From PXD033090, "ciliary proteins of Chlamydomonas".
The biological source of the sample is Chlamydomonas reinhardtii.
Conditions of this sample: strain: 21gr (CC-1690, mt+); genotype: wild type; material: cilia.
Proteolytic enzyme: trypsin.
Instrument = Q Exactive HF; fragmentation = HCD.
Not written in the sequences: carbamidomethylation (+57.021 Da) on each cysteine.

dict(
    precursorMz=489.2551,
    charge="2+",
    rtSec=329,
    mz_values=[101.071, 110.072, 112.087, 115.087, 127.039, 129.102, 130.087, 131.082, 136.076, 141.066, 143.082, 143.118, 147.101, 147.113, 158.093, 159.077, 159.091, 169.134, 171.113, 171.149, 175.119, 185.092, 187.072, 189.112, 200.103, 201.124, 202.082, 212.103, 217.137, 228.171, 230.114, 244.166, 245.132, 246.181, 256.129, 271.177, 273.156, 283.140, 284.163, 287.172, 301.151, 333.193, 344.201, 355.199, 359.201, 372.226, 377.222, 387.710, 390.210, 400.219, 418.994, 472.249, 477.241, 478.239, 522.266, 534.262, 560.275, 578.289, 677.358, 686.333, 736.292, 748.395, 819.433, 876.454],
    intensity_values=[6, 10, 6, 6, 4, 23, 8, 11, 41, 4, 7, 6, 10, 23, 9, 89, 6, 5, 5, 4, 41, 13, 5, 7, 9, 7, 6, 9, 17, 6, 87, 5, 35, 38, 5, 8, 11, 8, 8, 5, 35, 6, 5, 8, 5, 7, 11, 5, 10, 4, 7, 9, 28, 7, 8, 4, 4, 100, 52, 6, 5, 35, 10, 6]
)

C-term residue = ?
Arginine, symbol R.

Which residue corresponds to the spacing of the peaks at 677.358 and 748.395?
Observed 71.037, residue mass 71.037, matched to alanine (A).

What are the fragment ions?
y1 +R = 175.119; y4 +SAG = 390.210; y5 +S = 477.241; y6 +T = 578.289; y7 +V = 677.358; y8 +A = 748.395; y9 +A = 819.433; y10 +G = 876.454; b2 +TG = 159.077; b3 +A = 230.114; b4 +A = 301.151; b5 +V = 400.219; y1-NH3 = 158.093; y6-H2O = 560.275; b2-H2O = 141.066; b3-H2O = 212.103; b4-H2O = 283.140; a2 = 131.082; a4 = 273.156; a5 = 372.226; int(AA-CO) = 115.087; int(AA) = 143.082; int(AV-CO) = 143.118; int(AV) = 171.113; int(GAA) = 200.103; int(VT) = 201.124; Imm-R-NH3 = 112.087

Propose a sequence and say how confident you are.
TGAAVTSSAGR (very strong, 99%)